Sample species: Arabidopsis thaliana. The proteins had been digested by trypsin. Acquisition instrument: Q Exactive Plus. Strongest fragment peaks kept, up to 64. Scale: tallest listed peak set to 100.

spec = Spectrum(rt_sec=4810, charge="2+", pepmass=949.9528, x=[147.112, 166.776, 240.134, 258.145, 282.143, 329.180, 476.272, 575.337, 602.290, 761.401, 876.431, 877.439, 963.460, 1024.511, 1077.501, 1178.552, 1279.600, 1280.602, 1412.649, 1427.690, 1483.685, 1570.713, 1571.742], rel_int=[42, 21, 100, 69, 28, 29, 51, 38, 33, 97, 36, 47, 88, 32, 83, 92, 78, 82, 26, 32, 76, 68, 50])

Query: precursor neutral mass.
By the relation M = (m/z − 1.00728) × 2, M is 1897.891 Da.

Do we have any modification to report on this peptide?
No reportable modification.

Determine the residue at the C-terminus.
That is lysine (K).

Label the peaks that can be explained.
147.112 y1
476.272 y4
575.337 y5
761.401 y7
876.431 y8
963.460 y9
1077.501 y10
1178.552 y11
1412.649 y13
1570.713 y15
258.145 b3
329.180 b4
240.134 b3-H2O

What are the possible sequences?
#1 GTVATGFSTNSDGEVTEVK | 0.99

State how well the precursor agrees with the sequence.
Against the calculated m/z of 949.9525, the error is +0.3 ppm.

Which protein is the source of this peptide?
Monodehydroascorbate reductase 3 (MDAR3, Q9SR59), residues 227 to 245 (not unique: other genes encoding it, 1).

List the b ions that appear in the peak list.
b3 and b4.